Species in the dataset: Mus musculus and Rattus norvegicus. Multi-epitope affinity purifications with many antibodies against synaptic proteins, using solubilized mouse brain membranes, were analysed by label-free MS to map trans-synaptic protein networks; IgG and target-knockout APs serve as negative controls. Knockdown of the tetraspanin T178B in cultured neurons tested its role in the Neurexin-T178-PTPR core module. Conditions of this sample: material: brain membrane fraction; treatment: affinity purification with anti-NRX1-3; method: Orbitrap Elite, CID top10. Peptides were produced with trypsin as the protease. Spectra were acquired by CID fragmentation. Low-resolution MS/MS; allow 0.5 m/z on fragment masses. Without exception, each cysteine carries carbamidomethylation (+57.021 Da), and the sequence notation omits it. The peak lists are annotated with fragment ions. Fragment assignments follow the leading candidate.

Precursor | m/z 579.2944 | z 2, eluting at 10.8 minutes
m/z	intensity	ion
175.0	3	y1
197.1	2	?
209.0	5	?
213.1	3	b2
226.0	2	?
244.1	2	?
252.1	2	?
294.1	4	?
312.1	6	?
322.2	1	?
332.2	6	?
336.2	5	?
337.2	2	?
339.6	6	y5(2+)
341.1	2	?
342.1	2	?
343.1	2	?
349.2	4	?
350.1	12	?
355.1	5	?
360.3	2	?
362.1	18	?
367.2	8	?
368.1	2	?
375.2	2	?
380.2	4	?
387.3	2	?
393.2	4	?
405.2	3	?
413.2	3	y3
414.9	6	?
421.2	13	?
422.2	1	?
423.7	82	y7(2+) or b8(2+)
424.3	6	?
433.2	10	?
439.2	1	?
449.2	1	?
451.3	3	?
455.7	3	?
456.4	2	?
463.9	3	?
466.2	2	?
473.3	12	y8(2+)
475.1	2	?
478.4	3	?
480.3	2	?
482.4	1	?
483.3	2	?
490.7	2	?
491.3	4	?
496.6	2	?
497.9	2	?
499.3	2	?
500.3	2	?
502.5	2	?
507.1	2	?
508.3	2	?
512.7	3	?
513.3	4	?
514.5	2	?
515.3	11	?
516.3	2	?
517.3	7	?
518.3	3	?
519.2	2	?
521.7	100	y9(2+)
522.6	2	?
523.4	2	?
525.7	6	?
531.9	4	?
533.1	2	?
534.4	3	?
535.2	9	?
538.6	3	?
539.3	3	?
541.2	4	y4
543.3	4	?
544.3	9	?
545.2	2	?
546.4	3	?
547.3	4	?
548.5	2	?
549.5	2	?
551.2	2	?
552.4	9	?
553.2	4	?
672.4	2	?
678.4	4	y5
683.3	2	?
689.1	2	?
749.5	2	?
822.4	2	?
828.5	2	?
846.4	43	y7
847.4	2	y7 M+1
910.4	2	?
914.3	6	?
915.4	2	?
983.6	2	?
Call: DPVPAHQTHR
How sure: 0.99
Formula: C49H76N18O15; Calculated mass: 1156.5738 Da; Share of listed intensity explained: 45%; Cleavages seen: 7 of 9; Precursor neutral mass: 1156.574 Da; Residues whose order the peaks leave open: P4-A5, T8-H9